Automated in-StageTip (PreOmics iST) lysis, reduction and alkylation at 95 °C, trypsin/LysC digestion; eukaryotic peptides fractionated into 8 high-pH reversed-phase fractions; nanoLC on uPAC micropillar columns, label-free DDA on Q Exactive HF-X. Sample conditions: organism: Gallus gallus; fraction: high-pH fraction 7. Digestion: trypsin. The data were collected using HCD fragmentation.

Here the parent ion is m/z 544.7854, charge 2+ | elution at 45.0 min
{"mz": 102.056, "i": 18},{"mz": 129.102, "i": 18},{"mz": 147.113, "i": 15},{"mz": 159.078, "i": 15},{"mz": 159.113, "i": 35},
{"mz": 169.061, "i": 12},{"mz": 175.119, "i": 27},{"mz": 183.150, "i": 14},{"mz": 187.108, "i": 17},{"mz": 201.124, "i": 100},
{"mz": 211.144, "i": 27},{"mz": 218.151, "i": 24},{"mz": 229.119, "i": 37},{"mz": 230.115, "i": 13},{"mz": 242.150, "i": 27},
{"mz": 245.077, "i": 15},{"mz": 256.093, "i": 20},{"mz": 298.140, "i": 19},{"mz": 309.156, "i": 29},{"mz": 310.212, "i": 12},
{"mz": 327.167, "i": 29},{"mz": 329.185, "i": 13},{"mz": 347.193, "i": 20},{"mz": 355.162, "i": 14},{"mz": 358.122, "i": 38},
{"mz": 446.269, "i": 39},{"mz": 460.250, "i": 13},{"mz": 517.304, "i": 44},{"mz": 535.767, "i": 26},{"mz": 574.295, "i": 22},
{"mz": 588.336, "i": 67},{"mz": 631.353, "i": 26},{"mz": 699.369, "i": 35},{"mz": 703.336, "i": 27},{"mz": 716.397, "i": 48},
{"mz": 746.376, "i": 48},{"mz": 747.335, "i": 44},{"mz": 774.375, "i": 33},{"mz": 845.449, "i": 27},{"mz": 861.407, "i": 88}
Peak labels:
102.056 → a1
129.102 → y1-H2O
147.113 → y1
159.078 → a2
159.113 → internal SV-CO
169.061 → b2-H2O
187.108 → internal SV
201.124 → y2-NH3
218.151 → y2
229.119 → internal VE
242.150 → internal AAV
256.093 → b3-H2O
329.185 → y3-H2O
347.193 → y3
355.162 → b4-H2O
446.269 → y4
517.304 → y5
588.336 → y6
699.369 → y7-NH3
716.397 → y7
Candidate: EGSVQAAVEAK
Confidence: 99%
Mods: none; Theoretical neutral mass: 1087.5510 Da; Precursor mass error: +4.9 ppm; Share of listed intensity explained: 52%; Bond coverage: 7 of 10